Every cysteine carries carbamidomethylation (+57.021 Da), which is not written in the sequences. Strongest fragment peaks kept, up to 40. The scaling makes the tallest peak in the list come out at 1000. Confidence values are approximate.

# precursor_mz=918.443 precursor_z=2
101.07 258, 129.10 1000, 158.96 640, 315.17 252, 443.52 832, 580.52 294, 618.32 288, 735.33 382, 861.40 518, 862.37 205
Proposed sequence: KGETSGSQSIGGETGQQGK
Match confidence: low
Neutral mass: 1834.871 Da
Fragment matches:
Imm-Q	101.07
y1-H2O	129.10
b3	315.17
y6	618.32
y9	861.40

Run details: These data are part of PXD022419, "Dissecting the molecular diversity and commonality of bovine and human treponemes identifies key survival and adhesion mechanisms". Conditions of this sample: material: cell pellet. Protein cleavage by trypsin. Instrument | Q Exactive.